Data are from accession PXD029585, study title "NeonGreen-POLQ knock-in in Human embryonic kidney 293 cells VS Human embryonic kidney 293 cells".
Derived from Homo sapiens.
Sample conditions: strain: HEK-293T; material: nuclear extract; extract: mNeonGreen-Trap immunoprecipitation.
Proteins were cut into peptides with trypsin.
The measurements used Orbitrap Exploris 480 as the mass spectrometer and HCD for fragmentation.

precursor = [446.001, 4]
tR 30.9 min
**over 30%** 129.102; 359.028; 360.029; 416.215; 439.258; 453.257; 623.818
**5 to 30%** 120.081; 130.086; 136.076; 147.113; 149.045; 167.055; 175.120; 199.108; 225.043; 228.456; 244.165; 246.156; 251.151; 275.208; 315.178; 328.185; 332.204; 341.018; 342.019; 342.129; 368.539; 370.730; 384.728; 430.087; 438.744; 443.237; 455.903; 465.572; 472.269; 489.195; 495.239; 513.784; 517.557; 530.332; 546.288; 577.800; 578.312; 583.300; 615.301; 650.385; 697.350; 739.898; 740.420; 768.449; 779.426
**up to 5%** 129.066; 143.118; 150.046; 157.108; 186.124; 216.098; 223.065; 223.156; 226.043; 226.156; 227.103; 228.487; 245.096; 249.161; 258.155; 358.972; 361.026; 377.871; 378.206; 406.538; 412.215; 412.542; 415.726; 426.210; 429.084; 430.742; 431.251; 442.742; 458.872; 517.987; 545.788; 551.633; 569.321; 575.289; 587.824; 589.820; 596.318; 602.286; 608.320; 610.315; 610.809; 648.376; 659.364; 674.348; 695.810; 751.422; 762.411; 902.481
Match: RRPTSGLHPEDFIKK [secure, 99%]
Modifications: none | Theoretical neutral mass: 1779.9744 Da | Share of listed intensity explained: 40% | Bonds covered: 10 of 14 | Species: Homo sapiens | Neutral mass: 1779.975 Da | Order not shown by the fragments: P3-G6
Labelled peaks: y(1) 147.113, y(2) 275.208, y(5) 650.385, y(6) 779.426, y(7)^2 438.744, b(2)^2 157.108, b(6)^2 328.185, b(7) 768.449, b(7)^2 384.728, b(8)^2 453.257, b(10)^3 377.871, b(11)^2 623.818, b(11)^3 416.215, b(12)^2 697.350, y(1)-H2O 129.102, y(1)-NH3 130.086, b(7)-NH3 751.422, b(11)-NH3^2 615.301, PED internal 342.129, PEDF internal 489.195, PEDFI internal 602.286, F immonium 120.081, b(10)^3 isotope 378.206